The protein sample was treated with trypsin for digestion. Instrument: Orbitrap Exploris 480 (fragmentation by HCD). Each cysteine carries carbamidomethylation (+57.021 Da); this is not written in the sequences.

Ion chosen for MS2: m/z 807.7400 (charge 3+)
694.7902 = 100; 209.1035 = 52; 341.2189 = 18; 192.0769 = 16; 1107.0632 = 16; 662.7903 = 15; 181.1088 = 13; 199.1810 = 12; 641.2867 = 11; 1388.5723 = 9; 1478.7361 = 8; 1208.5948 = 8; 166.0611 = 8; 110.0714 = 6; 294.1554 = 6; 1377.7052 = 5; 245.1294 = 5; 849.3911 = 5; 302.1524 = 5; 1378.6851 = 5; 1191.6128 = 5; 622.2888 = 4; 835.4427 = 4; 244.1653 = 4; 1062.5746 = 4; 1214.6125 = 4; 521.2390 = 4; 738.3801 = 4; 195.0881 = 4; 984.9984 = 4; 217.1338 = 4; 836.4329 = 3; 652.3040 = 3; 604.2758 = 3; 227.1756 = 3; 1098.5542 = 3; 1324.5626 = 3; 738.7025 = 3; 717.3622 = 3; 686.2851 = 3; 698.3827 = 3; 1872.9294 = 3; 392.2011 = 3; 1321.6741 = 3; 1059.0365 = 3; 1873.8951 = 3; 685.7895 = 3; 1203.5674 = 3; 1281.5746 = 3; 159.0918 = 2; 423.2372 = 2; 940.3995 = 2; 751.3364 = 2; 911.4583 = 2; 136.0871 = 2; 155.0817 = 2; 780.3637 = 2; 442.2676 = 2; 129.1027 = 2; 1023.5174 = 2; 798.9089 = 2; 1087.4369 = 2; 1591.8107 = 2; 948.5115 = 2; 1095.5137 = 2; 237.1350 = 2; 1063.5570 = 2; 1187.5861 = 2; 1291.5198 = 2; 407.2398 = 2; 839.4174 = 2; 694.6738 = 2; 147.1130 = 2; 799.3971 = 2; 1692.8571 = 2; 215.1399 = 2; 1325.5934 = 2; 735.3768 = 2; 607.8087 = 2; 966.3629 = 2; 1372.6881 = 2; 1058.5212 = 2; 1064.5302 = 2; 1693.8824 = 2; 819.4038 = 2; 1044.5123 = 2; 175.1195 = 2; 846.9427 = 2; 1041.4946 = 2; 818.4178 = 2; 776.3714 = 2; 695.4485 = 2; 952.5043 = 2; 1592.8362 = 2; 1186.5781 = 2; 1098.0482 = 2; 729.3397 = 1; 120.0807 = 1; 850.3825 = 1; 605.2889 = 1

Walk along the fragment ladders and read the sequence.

Precursor m/z = 807.7400, charge = 3+, neutral mass = 2420.198 Da.

The y series is read from the C-terminus and starts from water plus a proton (19.018):
y1 147.1130: +128.0952 = K
y2 244.1653: +97.0523 = P
y3 341.2189: +97.0536 = P
y4 442.2676: +101.0487 = T
y6 698.3827: +256.1151 = tentatively Q + Q
y7 835.4427: +137.0600 = H
y8 948.5115: +113.0688 = L/I
y10 1191.6128: +243.1013 = perhaps D + Q, or E + N, or G + W (order unknown)
y11 1377.7052: +186.0924 = W
y12 1478.7361: +101.0309 = T
y13 1591.8107: +113.0746 = L/I
y14 1692.8571: +101.0464 = T
The last y ion falls 728.35 short of MH+, which corresponds to a stretch of undetermined residues

b-ion ladder, read starting at the N-terminus, from a single proton (1.007):
b2 209.1035: +208.0962 = perhaps A + H (order unknown)
b 729.3397: +520.2362 = a stretch of undetermined residues
b 1044.5123: +315.1726 = a stretch of undetermined residues

The steps fix <gap 208.0962><gap 520.2362>TLTW<gap 243.1013>LH<gap 256.1151>TPPK, where a mass stands for residues that they leave open. Each L may be isoleucine.

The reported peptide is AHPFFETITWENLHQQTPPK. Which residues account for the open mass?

The gap of 208.0962 is AH, calculated 208.096.
The gap of 520.2362 is PFFE, calculated 520.232.
The gap of 243.1013 is EN, calculated 243.086.
The gap of 256.1151 is QQ, calculated 256.117.
Total: 2420.191 Da calculated, 2420.198 Da from the precursor.

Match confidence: high, 99%
Assignments: 110.0714 = Imm-H | 120.0807 = Imm-F | 129.1027 = y1-H2O | 147.1130 = y1 | 159.0918 = Imm-W | 181.1088 = a2 | 209.1035 = b2 | 244.1653 = y2 | 341.2189 = y3 | 442.2676 = y4 | 521.2390 = int PFFE | 622.2888 = int PFFET | 698.3827 = y6 | 729.3397 = b6 | 735.3768 = int PFFETI | 818.4178 = y7-NH3 | 835.4427 = y7 | 846.9427 = y14^2+ | 911.4583 = y15^2+ | 948.5115 = y8 | 984.9984 = y16^2+ | 1044.5123 = b9 | 1058.5212 = y17^2+ | 1062.5746 = y9 | 1098.0482 = y18-H2O^2+ | 1098.5542 = y18-NH3^2+ | 1107.0632 = y18^2+ | 1191.6128 = y10 | 1377.7052 = y11 | 1478.7361 = y12 | 1591.8107 = y13 | 1692.8571 = y14
Looks chimeric with: IIPGFM(ox)CQGGDFTR [z=2] - 175.1195 = y1 | 227.1756 = b2 | 423.2372 = y3 | 652.3040 = y6 | 780.3637 = y7 | 940.3995 = y8 | 1087.4369 = y9 | 1291.5198 = y11 | 1388.5723 = y12